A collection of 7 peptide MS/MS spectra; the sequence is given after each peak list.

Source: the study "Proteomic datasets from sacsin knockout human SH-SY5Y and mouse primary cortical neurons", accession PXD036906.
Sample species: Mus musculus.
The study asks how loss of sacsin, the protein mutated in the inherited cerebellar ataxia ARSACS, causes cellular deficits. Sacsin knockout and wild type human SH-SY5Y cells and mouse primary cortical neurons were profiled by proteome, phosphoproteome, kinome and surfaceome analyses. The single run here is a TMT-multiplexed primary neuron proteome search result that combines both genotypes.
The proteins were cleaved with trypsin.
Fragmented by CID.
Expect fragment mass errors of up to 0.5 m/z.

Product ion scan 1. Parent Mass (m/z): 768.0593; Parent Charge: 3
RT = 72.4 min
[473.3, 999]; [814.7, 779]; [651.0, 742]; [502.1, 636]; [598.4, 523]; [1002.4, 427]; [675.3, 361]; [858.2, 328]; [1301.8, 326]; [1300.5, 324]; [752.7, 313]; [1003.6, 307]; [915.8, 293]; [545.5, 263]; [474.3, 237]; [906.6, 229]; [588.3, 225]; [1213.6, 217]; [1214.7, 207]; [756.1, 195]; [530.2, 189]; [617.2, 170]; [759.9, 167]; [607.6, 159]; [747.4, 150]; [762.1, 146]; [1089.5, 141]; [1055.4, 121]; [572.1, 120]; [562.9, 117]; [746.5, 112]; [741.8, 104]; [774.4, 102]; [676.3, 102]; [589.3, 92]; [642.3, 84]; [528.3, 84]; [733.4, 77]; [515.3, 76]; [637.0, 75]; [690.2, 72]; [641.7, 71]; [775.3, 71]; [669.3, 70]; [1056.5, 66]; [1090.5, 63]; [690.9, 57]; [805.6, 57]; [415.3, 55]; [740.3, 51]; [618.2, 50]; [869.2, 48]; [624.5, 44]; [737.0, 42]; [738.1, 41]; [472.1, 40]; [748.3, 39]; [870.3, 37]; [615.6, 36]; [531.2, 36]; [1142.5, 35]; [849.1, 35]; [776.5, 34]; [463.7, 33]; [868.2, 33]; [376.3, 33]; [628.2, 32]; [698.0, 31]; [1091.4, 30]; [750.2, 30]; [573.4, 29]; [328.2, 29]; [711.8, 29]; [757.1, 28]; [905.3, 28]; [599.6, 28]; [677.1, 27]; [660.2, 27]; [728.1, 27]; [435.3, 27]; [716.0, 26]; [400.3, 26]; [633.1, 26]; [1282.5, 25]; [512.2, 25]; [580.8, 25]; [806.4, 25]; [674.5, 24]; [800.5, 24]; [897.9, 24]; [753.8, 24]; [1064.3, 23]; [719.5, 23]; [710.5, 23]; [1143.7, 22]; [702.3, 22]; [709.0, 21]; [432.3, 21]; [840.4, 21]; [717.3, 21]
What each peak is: y1 +K(tmt) = 376.3 | y2 +P = 473.3 | y3 +D = 588.3 | y4 +S = 675.3 | y5 +V = 774.4 | y7 +PM = 1002.4 | y8 +S = 1089.5 | y8^2+ = 545.5 | y9^2+ +A = 580.8 | y12^2+ +GES = 717.3 | b2 +(tmt)-VA = 400.3 | b3 +D = 515.3 | b5 +PQ = 740.3 | b8 +EGE = 1055.4 | b8^2+ = 528.3 | b9 +S = 1142.5 | b10 +A = 1213.6 | b10^2+ = 607.6 | b11 +S = 1300.5 | b11^2+ = 651.0 | b14^2+ +PMV = 814.7 | b15^2+ +S = 858.2 | b16^2+ +D = 915.8 | b9-H2O^2+ = 562.9 | b10-H2O^2+ = 598.4 | b16-H2O^2+ = 906.6 | b9^2+ or y9-H2O^2+ = 572.1 | precursor-H2O^3+ = 762.1 | y2 M+1 = 474.3 | y3 M+1 = 589.3 | y4 M+1 = 676.3 | y7 M+1 = 1003.6 | b8 M+1 = 1056.5 | y8 M+1 = 1090.5 | b9 M+1 = 1143.7 | b10 M+1 = 1214.7
Sequence: (tmt)-VADPQEGESASPMVSDPK(tmt)
P(correct): 99%

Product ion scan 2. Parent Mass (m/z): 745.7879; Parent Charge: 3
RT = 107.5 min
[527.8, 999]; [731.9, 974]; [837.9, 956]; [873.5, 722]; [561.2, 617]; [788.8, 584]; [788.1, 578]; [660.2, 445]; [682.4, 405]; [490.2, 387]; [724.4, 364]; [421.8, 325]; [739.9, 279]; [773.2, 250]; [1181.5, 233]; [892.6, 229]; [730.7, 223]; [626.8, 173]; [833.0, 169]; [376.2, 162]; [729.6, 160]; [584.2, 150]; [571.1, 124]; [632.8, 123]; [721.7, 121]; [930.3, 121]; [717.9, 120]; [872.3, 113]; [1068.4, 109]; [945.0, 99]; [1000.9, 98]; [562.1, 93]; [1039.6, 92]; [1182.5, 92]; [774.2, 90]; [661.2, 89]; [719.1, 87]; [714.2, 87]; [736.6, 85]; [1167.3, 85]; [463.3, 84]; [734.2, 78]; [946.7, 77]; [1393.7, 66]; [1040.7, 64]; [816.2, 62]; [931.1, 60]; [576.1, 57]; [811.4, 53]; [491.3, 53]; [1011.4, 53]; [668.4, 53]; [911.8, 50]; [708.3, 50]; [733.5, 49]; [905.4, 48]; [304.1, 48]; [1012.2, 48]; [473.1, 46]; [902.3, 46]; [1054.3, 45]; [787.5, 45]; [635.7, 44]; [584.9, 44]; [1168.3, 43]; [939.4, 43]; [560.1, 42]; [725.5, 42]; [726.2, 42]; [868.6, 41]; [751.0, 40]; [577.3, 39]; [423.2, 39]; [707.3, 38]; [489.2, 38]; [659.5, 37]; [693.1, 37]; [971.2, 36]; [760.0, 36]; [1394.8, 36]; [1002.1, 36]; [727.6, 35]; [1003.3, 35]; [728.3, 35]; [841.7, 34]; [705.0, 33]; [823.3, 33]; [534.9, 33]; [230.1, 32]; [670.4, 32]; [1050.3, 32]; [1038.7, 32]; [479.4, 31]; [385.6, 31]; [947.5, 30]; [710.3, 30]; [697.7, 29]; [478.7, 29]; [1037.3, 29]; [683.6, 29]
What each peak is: y1 +K(tmt) = 376.2 | y2 +N = 490.2 | y3 +A = 561.2 | y4 +V = 660.2 | y5 +I = 773.2 | y6 +V = 872.3 | y8 +PV = 1068.4 | y8^2+ = 534.9 | y9 +L = 1181.5 | y11 +PD = 1393.7 | y13^2+ +RD = 833.0 | b3 +(tmt)-LLD = 571.1 | b5^2+ +RD = 421.8 | b6 +P = 939.4 | b7 +D = 1054.3 | b7^2+ = 527.8 | b8 +L = 1167.3 | b8^2+ = 584.2 | b9^2+ +P = 632.8 | b10^2+ +V = 682.4 | b11^2+ +V = 731.9 | b12^2+ +I = 788.8 | b13^2+ +V = 837.9 | b14^2+ +A = 873.5 | b15^2+ +N = 930.3 | y2-NH3 = 473.1 | b4-NH3 = 710.3 | precursor-H2O^3+ = 739.9 | y2 M+1 = 491.3 | y3 M+1 = 562.1 | y4 M+1 = 661.2 | y5 M+1 = 774.2 | b8 M+1 = 1168.3 | y9 M+1 = 1182.5 | y11 M+1 = 1394.8
Sequence: (tmt)-LLDRDPDLPVVIVANK(tmt)
P(correct): 99%

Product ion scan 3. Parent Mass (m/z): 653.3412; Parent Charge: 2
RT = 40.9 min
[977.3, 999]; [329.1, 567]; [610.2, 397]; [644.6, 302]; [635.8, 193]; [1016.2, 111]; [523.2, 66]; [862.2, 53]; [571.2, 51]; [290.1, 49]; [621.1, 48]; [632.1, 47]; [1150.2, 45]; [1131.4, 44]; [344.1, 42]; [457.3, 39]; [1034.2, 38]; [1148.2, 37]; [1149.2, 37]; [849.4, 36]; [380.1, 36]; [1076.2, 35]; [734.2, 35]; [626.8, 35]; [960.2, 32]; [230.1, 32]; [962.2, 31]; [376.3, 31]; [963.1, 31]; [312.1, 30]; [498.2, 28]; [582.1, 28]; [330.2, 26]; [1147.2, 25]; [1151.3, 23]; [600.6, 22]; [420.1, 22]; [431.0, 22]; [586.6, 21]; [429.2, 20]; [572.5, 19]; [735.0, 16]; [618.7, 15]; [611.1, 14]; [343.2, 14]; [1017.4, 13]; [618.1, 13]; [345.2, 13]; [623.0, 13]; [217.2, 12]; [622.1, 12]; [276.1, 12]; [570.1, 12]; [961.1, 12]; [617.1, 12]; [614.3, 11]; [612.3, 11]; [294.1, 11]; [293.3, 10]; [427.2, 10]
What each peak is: y3 +GPR = 329.1 | y7 = 849.4 | b1 +(tmt)-N = 344.1 | b2 +I = 457.3 | b3 +N = 571.2 | b4 +Y = 734.2 | b5 +Q = 862.2 | b6 +D = 977.3 | b7 +G = 1034.2 | b8 +P = 1131.4 | y3-NH3 = 312.1 | b6-NH3 = 960.2 | b7-H2O = 1016.2 | precursor-H2O^2+ = 644.6 | b4 M+1 = 735.0 | b6-NH3 M+1 = 961.1
Sequence: (tmt)-NINYQDGPR
P(correct): 99%

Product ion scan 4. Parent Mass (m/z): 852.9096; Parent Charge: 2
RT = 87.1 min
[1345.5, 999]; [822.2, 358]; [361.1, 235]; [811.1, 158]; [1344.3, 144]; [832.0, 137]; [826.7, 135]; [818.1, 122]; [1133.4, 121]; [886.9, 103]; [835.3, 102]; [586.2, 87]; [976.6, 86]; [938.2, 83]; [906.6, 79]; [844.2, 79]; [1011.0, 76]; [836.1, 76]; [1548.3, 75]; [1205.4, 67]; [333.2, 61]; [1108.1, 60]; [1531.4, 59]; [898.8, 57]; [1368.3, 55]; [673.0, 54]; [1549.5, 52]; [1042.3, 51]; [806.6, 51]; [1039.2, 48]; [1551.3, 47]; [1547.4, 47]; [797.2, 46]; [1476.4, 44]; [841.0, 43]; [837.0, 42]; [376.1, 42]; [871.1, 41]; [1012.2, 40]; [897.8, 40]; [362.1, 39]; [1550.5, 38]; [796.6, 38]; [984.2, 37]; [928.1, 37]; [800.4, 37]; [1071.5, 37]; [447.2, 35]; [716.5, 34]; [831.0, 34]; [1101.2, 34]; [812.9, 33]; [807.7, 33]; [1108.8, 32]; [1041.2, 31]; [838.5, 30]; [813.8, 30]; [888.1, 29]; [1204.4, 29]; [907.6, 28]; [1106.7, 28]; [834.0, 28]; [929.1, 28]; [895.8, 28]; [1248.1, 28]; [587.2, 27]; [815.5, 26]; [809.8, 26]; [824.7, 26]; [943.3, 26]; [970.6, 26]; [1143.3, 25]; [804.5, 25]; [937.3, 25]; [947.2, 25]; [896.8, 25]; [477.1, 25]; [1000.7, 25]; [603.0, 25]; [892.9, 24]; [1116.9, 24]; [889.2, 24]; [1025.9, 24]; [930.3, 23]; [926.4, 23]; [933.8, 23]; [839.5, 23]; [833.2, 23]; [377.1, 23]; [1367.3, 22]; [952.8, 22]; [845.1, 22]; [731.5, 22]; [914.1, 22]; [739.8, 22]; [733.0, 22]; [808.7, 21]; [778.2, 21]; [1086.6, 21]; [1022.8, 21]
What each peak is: y9 = 1344.3 | b1 +(tmt)-M = 361.1 | a1 = 333.2 | b1 M+1 = 362.1
Sequence: (tmt)-MPFYC(cam)LYYYR
P(correct): 90%

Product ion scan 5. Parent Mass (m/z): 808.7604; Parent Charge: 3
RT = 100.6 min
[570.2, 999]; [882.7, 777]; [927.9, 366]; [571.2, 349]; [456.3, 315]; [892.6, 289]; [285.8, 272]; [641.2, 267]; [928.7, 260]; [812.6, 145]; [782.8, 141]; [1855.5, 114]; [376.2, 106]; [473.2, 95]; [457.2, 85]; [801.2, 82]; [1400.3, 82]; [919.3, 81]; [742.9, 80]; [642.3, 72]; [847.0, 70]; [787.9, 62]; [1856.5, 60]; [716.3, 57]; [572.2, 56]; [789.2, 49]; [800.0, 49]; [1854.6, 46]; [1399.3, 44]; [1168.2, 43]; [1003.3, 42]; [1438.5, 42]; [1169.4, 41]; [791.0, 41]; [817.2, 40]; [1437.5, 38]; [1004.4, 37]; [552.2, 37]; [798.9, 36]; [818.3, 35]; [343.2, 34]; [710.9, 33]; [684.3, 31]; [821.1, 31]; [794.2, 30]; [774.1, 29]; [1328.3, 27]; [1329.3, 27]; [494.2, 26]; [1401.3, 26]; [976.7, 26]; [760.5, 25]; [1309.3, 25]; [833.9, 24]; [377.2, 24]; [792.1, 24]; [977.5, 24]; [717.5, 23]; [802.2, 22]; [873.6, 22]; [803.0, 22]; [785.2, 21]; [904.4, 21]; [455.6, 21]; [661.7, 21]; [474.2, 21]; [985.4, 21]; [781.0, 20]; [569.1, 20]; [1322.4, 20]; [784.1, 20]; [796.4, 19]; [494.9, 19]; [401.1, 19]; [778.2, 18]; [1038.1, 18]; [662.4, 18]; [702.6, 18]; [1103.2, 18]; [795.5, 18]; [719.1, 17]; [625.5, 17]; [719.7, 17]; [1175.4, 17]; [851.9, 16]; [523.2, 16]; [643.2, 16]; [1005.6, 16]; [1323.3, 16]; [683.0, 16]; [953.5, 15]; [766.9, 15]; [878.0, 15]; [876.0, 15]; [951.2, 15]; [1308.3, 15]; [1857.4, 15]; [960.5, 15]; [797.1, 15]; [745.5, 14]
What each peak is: y1 +K(tmt) = 376.2 | y2 +P = 473.2 | y3 +P = 570.2 | y3^2+ = 285.8 | y4 +A = 641.2 | y5 +C(cam) = 801.2 | y6^2+ +W = 494.2 | b1 +(tmt)-L = 343.2 | b2 +I = 456.3 | b4 +PY = 716.3 | b6 +TS = 904.4 | b7 +V = 1003.3 | b10^2+ +GDF = 661.7 | b11 +D = 1437.5 | b12^2+ +W = 812.6 | b13^2+ +C(cam) = 892.6 | b14^2+ +A = 927.9 | b14-H2O^2+ or b14-NH3^2+ = 919.3 | y1 M+1 = 377.2 | b2 M+1 = 457.2 | y2 M+1 = 474.2 | y3 M+1 = 571.2 | y4 M+1 = 642.3 | b4 M+1 = 717.5 | y5 M+1 = 802.2 | b11 M+1 = 1438.5
Sequence: (tmt)-LIPYTSVGDFDWC(cam)APPK(tmt)
P(correct): 99%

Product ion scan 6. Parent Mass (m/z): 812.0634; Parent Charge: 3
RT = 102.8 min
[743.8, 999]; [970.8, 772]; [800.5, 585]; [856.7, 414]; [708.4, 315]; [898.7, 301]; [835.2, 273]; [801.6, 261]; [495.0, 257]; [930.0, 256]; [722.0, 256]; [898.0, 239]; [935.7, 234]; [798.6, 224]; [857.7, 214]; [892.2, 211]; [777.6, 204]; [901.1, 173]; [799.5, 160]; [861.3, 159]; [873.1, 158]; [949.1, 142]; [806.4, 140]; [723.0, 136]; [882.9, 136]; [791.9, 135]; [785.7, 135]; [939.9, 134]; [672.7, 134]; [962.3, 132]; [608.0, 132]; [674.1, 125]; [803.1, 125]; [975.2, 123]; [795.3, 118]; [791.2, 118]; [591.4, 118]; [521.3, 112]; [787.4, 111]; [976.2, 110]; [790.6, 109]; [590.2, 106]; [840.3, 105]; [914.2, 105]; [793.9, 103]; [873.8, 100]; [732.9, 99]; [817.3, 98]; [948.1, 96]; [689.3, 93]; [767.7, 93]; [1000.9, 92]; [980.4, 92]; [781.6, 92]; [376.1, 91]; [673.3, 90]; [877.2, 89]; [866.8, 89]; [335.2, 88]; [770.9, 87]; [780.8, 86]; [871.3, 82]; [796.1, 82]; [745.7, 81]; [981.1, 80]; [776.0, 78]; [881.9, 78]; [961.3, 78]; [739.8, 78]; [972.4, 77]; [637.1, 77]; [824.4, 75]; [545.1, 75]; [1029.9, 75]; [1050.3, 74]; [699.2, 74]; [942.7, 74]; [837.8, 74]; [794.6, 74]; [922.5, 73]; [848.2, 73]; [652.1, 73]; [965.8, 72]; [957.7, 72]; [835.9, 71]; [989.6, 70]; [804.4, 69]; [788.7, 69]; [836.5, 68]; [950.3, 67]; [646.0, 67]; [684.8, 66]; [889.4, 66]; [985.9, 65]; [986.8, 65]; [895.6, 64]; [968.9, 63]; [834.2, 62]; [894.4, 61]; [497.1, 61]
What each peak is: y2 +C(cam)R = 335.2 | y3 +C(cam) = 495.0 | y4 +L = 608.0 | y5 +N = 722.0 | y6 +I = 835.2 | y14^2+ = 790.6 | b9^2+ = 591.4 | b10^2+ +Y = 672.7 | b11^2+ +A = 708.4 | b12^2+ +A = 743.8 | b13^2+ +L = 800.5 | b14^2+ +I = 856.7 | b16^2+ +NL = 970.8 | y6-H2O = 817.3 | y5 M+1 = 723.0
Sequence: (tmt)-YESDMVIGGYAALINLC(cam)C(cam)R
P(correct): 90%

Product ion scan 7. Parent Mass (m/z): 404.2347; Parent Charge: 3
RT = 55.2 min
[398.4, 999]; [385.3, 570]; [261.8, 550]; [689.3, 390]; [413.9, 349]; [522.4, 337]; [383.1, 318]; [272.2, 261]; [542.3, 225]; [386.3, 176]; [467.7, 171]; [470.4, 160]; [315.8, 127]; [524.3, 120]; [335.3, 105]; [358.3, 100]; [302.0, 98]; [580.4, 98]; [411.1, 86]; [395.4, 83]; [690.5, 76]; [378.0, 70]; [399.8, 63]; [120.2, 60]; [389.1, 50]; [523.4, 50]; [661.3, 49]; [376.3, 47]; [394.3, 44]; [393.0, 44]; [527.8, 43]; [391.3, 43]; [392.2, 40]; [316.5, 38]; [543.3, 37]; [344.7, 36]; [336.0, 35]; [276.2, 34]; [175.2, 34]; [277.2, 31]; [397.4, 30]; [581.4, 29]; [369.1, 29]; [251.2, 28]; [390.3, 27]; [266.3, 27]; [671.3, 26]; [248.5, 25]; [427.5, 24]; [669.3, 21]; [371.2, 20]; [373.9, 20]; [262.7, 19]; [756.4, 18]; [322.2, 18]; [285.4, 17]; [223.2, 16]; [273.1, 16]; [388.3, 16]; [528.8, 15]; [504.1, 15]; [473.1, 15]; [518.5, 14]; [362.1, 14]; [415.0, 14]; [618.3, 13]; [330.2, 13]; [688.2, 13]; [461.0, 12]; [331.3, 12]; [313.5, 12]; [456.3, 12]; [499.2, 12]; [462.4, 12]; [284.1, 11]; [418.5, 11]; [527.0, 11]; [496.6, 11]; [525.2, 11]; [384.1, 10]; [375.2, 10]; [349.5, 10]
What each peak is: y1 +R = 175.2 | y2 +P = 272.2 | y3 +L = 385.3 | y4 +H = 522.4 | y4^2+ = 261.8 | y5 +F = 669.3 | y5^2+ = 335.3 | b2 +(tmt)-GA = 358.3 | b4 +PS = 542.3 | b5 +F = 689.3 | b6^2+ +H = 413.9 | b7^2+ +L = 470.4 | b4-H2O = 524.3 | precursor-H2O^3+ = 398.4 | imm(F) = 120.2 | y3 M+1 = 386.3 | y4 M+1 = 523.4 | b4-H2O M+1 = 525.2 | b4 M+1 = 543.3 | b5 M+1 = 690.5
Sequence: (tmt)-GAPSFHLPR
P(correct): 99%